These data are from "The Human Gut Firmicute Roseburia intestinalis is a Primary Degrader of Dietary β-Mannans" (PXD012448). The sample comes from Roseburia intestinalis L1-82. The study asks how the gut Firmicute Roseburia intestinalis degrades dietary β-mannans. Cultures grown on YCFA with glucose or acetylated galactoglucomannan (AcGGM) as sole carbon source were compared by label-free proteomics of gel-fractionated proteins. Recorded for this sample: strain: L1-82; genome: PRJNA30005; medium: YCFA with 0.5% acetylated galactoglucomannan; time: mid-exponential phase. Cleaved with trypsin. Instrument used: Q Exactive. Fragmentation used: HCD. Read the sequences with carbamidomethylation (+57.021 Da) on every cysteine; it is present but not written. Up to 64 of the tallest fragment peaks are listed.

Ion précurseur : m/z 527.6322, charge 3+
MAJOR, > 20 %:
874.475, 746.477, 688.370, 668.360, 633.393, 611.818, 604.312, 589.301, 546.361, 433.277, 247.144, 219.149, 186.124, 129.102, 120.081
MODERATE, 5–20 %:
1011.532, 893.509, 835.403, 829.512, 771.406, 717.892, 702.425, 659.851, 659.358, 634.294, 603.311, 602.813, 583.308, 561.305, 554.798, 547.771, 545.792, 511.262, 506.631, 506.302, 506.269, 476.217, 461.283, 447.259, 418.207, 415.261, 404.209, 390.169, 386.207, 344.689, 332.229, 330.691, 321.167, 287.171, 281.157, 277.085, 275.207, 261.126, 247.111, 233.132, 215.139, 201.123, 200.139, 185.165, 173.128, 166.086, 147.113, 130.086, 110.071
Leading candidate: AKM(ox)EIVM(ox)LSITGKK
Confidence in the match: 99%
Also possible: n/a
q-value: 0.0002; Protein: DJ-1 family protein (inhA, C7G7B3); Order not shown by the fragments: A1-K2, M3-E4
Fragment assignments: {"147.113": "y1", "275.207": "y2", "332.229": "y3", "433.277": "y4", "546.361": "y5", "633.393": "y6", "746.477": "y7", "893.509": "y8", "447.259": "y8(2+)", "200.139": "b2", "476.217": "b4", "589.301": "b5", "688.370": "b6", "344.689": "b6(2+)", "835.403": "b7", "418.207": "b7(2+)", "717.892": "b13(2+)", "129.102": "y1-H2O", "130.086": "y1-NH3", "829.512": "y8-CH4SO", "415.261": "y8-CH4SO(2+)", "771.406": "b7-CH4SO", "561.305": "a5", "287.171": "int(TGK)", "390.169": "int(M(ox)EI)"}